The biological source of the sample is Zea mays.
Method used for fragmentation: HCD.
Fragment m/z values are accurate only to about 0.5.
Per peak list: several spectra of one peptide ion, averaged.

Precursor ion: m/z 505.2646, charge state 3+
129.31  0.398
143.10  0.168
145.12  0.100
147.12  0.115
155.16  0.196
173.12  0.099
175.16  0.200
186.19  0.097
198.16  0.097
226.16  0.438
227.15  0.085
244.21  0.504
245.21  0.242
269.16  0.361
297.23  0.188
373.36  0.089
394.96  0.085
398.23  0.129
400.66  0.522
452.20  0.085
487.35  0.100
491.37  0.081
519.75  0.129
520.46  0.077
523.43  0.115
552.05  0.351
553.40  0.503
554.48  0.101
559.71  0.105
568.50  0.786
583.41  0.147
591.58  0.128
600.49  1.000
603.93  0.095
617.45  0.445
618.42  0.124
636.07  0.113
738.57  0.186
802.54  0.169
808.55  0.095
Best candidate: AATAPGNEGKPM[+15.9949]VVR - 0.99
Modifications: oxidation on M12 | Chemical formula: C63H108N20O21S | Calculated mass: 1512.7719 Da | Explained intensity: 51% | Order taken from the database: G9-K10
Peak labels: 175.16 [y1], 373.36 [y3], 520.46 [y4], 617.45 [y5], 802.54 [y7], 523.43 [y9++], 552.05 [y10++], 600.49 [y11++], 400.66 [y11+++], 636.07 [y12++], 143.10 [b2], 244.21 [b3], 583.41 [b7], 226.16 [b3-H2O], 297.23 [b4-H2O], 618.42 [y5 isotope]